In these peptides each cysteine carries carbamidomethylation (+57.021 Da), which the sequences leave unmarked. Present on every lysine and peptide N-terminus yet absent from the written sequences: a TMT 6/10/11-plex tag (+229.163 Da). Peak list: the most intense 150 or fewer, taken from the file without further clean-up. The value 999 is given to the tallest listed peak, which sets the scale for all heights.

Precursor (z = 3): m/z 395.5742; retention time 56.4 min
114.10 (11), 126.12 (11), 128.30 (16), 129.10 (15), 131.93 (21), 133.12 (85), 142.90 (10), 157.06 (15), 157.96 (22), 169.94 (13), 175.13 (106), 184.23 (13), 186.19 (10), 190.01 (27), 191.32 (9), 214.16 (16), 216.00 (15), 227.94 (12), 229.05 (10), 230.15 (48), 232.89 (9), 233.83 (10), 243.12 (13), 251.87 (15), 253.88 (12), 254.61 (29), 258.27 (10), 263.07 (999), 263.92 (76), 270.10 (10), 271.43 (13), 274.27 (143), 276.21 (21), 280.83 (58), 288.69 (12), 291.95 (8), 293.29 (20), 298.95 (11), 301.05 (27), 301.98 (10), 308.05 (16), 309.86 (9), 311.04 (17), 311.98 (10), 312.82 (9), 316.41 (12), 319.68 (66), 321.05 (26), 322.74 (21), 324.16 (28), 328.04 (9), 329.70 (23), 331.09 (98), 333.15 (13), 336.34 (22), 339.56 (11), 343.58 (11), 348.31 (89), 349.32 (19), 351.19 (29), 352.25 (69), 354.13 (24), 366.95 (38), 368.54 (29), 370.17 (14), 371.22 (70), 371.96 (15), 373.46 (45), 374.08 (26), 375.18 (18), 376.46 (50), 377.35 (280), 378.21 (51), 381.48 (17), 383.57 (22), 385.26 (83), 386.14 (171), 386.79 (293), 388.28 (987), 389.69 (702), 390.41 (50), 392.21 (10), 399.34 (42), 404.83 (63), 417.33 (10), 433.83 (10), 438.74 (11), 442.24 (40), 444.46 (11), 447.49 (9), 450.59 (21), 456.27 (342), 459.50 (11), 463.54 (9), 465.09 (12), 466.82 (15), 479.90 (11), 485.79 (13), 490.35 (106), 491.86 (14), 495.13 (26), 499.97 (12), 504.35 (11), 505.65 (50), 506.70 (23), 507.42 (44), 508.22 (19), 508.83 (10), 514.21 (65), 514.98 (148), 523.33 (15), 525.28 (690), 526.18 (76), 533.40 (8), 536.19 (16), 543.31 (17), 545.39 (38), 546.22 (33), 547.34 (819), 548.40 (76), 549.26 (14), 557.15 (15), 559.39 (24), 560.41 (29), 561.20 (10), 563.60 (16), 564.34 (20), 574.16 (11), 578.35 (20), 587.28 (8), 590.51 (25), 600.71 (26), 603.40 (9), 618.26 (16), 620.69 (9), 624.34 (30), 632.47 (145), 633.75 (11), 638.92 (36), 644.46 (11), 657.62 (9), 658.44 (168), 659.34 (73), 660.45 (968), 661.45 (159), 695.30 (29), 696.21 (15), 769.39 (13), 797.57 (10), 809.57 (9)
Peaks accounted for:
y1: 175.13
y2: 274.27
y3: 388.28
y4: 525.28
y4++: 263.07
y5++: 319.68
y6++: 348.31
y7++: 404.83
b1: 377.35
b2: 490.35
b3: 547.34
b4: 660.45
b4++: 331.09
b5++: 399.34
b6++: 456.27
y3-NH3: 371.22
a4: 632.47
p-H2O+++: 389.69
b1 M+1: 378.21
y4 M+1: 526.18
b3 M+1: 548.40
b4 M+1: 661.45
Assignment: FLGLHNVR 0.99
Modified residues: only the fixed ones
Elemental formula: C52[13C]4H90N15[15N]O12
Monoisotopic mass: 1183.7029 Da
Error: -1.8 ppm
Cleavages seen: 7 of 7
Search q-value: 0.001
Taxon: Homo sapiens
Precursor neutral mass: 1183.701 Da
Specificity: one end was not made by the enzyme

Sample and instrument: The origin of the sample is Homo sapiens. Experimental condition: fraction: 2. The proteins had been digested by trypsin. Spectra were recorded on Orbitrap Fusion Lumos using CID fragmentation. Fragment m/z values are accurate only to about 0.5.